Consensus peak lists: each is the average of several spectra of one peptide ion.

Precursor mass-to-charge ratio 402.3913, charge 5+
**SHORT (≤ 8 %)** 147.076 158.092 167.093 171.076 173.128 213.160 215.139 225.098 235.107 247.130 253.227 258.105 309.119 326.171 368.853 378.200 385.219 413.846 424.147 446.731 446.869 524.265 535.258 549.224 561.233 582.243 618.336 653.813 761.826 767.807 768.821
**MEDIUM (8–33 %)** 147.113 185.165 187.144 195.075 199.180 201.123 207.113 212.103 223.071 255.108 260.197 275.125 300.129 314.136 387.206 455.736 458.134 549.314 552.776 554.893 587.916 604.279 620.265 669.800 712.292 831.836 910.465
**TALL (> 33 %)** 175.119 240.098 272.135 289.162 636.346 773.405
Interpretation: EQCDLLVCGHHHSFINR
Match confidence: near certain
Formula: C85H130N28O25S2
Theoretical neutral mass: 2006.9203 Da
Cleavages seen: 11 of 16
Protein: Universal stress protein D (uspD, P0AAB8)
Location: 102-118
Species: Escherichia coli
Peak annotations:
  158.092 y1-NH3
  175.119 y1
  185.165 int LV-CO
  207.113 int SF-CO
  213.160 int LV
  225.098 int HS
  235.107 int SF
  240.098 b2-H2O
  247.130 int HH-CO
  258.105 b2
  272.135 y2-NH3
  275.125 int HH
  289.162 y2
  368.853 y9 3+
  378.200 y6-H2O 2+
  385.219 y3-NH3
  387.206 y6 2+
  446.731 y7-H2O 2+
  455.736 y7 2+
  458.134 b4-H2O
  524.265 y8 2+
  549.314 y4
  552.776 y9 2+
  604.279 y10 2+
  618.336 y5-H2O
  636.346 y5
  653.813 y11 2+
  773.405 y6
  910.465 y7

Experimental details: The sample was taken from Escherichia coli. Method used for fragmentation: HCD.